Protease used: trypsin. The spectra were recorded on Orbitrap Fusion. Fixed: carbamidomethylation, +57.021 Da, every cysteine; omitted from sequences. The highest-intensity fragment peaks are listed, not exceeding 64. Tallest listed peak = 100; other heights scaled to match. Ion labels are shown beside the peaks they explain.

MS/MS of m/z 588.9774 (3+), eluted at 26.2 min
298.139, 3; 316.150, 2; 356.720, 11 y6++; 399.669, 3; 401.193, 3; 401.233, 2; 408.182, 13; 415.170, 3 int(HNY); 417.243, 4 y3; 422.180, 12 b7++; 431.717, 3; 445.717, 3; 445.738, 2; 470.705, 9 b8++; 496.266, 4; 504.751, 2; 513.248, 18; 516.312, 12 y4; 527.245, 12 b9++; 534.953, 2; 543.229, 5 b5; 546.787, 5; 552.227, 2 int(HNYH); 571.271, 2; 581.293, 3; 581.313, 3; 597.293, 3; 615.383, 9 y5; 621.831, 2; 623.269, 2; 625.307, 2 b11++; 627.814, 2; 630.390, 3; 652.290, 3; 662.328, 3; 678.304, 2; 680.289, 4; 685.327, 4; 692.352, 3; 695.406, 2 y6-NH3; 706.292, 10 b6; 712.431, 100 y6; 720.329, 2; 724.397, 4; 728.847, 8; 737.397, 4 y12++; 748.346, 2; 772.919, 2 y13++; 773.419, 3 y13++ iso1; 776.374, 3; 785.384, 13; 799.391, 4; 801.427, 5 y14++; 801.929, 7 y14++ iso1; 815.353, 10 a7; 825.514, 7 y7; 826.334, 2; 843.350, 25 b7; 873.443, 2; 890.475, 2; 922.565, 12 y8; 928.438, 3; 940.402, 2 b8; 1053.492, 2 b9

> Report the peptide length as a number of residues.
15 residues long.

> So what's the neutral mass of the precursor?
That works out to 1763.910 Da: (m/z − 1.00728) × 3.

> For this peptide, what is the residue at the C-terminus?
Arginine, i.e. R.

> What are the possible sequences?
YGAHNYHPLPVVLER, 99%

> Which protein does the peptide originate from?
ornithine aminotransferase (SAMN02927916_2659, A0ABY0LT65, Flavobacterium anhuiense), residues 22 to 36; it is shared, with other genes numbering 2.

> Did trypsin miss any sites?
No missed cleavages.

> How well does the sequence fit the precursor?
By calculation the m/z is 588.9775, which means an error of -0.2 ppm.

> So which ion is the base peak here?
That's y6 at m/z 712.431, in other words the last 6 residues (PVVLER), charge 1+.